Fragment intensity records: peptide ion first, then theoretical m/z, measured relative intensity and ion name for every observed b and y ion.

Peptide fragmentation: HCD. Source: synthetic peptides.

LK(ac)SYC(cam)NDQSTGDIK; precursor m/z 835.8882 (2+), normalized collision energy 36
147.113 28 y1
260.197 53 y2
284.197 100 b2
371.229 47 b3
375.224 5 y3
432.245 28 y4
533.293 34 y5
534.292 6 b4
620.325 50 y6
748.384 20 y7
863.411 19 y8
977.453 23 y9
1137.484 27 y10
1138.483 7 b9
1296.552 1 b11
1300.547 17 y11
1387.579 45 y12

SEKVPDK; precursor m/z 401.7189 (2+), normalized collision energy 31
147.113 28 y1
217.082 19 b2
262.140 15 y2
293.682 7 y5^2+
345.177 9 b3
358.203 3 y6^2+
359.193 100 y3
444.245 34 b4
458.261 29 y4
586.356 24 y5
656.325 3 b6
715.398 3 y6

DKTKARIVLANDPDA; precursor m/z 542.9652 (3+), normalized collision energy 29
205.082 5 y2
244.129 3 b2
302.135 21 y3
345.177 2 b3
417.162 2 y4
456.785 3 b8^2+
513.327 7 b9^2+
548.846 10 b10^2+
605.867 21 b11^2+
663.380 100 b12^2+
711.907 5 b13^2+
769.420 23 b14^2+
912.562 3 b8

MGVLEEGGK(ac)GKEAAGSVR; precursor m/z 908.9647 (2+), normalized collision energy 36
175.119 15 y1
189.069 57 b2
288.138 68 b3
418.241 29 y4
489.278 15 y5
560.315 41 y6
579.815 12 y12^2+
644.336 14 y13^2+
689.358 18 y7
708.857 18 y14^2+
765.400 27 y15^2+
874.474 66 y9
1101.601 34 y11
1158.623 100 y12
1287.665 85 y13
1416.708 57 y14

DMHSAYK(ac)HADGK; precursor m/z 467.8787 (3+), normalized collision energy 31
147.113 22 y1
204.134 100 y2
247.075 2 b2
264.132 14 y5^2+
319.161 18 y3
349.185 3 y6^2+
384.134 39 b3
390.198 37 y4
430.717 17 y7^2+
466.235 13 y8^2+
471.166 9 b4
506.719 12 b8^2+
509.751 37 y9^2+
527.257 45 y5
542.203 14 b5
578.281 39 y10^2+
599.751 29 b10^2+
628.262 6 b11^2+
697.363 13 y6
705.266 20 b6
860.426 10 y7
875.372 11 b7
931.463 8 y8
1018.495 8 y9

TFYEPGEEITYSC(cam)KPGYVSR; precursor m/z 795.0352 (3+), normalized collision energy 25
249.123 22 b2
262.151 1 y2
412.187 10 b3
541.229 7 b4
659.316 2 y11^2+
678.357 6 y6
715.858 3 y12^2+
780.380 2 y13^2+
844.901 2 y14^2+
873.412 4 y15^2+
921.938 100 y16^2+
966.483 1 y8
986.459 15 y17^2+
1053.515 3 y9
1067.991 44 y18^2+
1216.578 3 y10
1317.626 3 y11

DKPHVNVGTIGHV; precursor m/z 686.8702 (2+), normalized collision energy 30
244.129 4 b2
255.145 22 y2
312.167 19 y3
425.251 4 y4
474.749 1 b9^2+
478.241 6 b4
516.783 14 y10^2+
526.298 3 y5
565.309 100 y11^2+
577.309 8 b5
583.320 11 y6
628.331 18 b12^2+
629.357 14 y12^2+
682.388 5 y7
691.352 2 b6
790.421 4 b7
796.431 18 y8
895.500 16 y9
948.490 4 b9
1032.558 8 y10
1061.574 5 b10
1118.595 13 b11
1129.611 12 y11

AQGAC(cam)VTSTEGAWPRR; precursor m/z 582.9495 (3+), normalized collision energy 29
175.119 2 y1
200.103 11 b2
257.124 6 b3
328.162 1 b4
371.709 2 y6^2+
530.270 3 y9^2+
580.794 17 y10^2+
630.328 11 y11^2+
710.344 22 y12^2+
742.411 1 y6
745.862 9 y13^2+
774.373 100 y14^2+

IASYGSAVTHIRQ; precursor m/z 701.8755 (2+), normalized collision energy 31
185.128 44 b2
272.160 28 b3
303.178 18 y2
377.222 3 y6^2+
416.262 13 y3
456.257 3 y8^2+
484.767 16 y9^2+
553.320 20 y4
566.299 22 y10^2+
609.815 50 y11^2+
628.841 4 b12^2+
645.333 34 y12^2+
654.368 57 y5
753.437 32 y6
824.474 27 y7
911.506 29 y8
968.527 100 y9
987.489 3 b10
1131.591 25 y10
1218.623 41 y11
1289.660 12 y12

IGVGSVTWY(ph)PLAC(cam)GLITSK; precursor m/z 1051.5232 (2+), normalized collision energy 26
234.145 5 y2
335.193 19 y3
414.235 10 b5
448.277 6 y4
513.303 11 b6
614.351 3 b7
618.382 15 y6
744.852 5 y12^2+
778.413 15 y7
795.375 9 y13^2+
800.430 5 b8
849.450 13 y8
916.936 5 y16^2+
994.981 10 y18^2+
1043.460 18 b9
1059.587 100 y10
1253.597 5 b11
1302.616 49 y11
1488.696 34 y12
1589.743 53 y13

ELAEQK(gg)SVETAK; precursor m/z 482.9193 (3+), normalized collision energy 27
147.113 23 y1
218.150 10 y2
243.134 11 b2
317.674 4 y6^2+
319.198 23 y3
438.743 30 y7^2+
443.214 4 b4
448.240 57 y4
502.772 14 y8^2+
547.309 36 y5
567.293 18 y9^2+
602.812 56 y10^2+
634.341 100 y6
659.354 6 y11^2+
876.479 9 y7
1004.537 7 y8

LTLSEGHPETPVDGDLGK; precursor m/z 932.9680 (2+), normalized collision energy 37
147.113 46 y1
204.134 100 y2
215.139 26 b2
317.218 54 y3
489.267 56 y5
604.294 38 y6
738.378 61 b7
800.415 66 y8
825.902 11 y16^2+
901.463 33 y9
964.473 11 b9
1065.521 12 b10
1127.558 77 y11
1548.718 15 b15